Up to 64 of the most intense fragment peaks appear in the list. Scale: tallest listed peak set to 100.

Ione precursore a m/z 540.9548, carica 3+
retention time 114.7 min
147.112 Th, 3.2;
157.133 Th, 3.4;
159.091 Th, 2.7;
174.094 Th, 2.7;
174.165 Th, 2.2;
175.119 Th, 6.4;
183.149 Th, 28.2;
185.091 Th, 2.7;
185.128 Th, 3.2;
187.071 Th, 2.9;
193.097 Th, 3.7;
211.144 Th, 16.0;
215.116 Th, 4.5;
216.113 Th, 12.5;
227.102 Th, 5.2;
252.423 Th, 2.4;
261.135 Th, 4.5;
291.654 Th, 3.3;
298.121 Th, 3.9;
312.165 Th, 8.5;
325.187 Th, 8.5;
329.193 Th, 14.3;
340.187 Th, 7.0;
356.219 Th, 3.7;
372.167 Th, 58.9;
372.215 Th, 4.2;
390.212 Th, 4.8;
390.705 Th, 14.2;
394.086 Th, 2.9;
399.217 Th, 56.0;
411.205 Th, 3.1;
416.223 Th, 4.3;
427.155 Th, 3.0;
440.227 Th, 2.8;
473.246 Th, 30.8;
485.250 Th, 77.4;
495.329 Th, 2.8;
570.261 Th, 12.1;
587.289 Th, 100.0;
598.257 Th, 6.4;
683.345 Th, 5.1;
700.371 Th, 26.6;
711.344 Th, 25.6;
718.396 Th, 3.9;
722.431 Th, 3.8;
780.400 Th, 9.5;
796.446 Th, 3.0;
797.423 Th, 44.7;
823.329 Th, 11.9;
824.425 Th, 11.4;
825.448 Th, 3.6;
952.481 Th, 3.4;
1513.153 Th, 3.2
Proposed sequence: [Carbamidomethyl]-WQIPEIPLNGSPGR [0.75]
Ion assignments:
- y6, 587.29
- b3, 485.25
- b2, 372.17
- y8^2, 399.22
- y8, 797.42
- y5, 473.25
- internal-IP-28, 183.15
- y7, 700.37
- b5, 711.34
- internal-IP, 211.14
- y3, 329.19
- y8-17^2, 390.71
- a1, 216.11
- y6-17, 570.26
- b6, 824.43
- y8-17, 780.40
- internal-PLN, 325.19
- y3-17, 312.17
- internal-IPE, 340.19
- y1, 175.12
- internal-PE, 227.10
- y7-17, 683.35
- y8-18^2, 390.21
- y2-17, 215.12
- y4, 416.22
- internal-SP, 185.09
- Imm-W, 159.09

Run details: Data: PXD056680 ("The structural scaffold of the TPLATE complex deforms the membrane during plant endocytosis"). The sample is from Arabidopsis thaliana. Digestion protease: trypsin.